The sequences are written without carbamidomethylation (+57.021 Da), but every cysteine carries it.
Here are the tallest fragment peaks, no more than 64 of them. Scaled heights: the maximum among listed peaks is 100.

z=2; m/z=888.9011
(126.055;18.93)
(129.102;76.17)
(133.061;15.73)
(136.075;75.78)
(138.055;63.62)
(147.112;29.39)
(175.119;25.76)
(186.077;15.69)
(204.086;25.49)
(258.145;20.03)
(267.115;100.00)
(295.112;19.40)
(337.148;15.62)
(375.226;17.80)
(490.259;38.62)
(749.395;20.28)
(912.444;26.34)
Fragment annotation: 147.112 y1 +K; 375.226 y3 +VE; 490.259 y4 +D; 749.395 y6 +MK; 912.444 y7 +Y; 295.112 b2 +MY; 129.102 y1-H2O; 258.145 y2-H2O; 267.115 a2; 136.075 immonium Y
Candidate: MYNNNDLYMKDVEK, probable, 90%
Elemental formula: C76H117N19O26S2

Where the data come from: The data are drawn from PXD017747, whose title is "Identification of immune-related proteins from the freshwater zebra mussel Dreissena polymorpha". The sample is from Dreissena polymorpha. The protein sample was treated with trypsin for digestion. The instrument used was Q Exactive HF.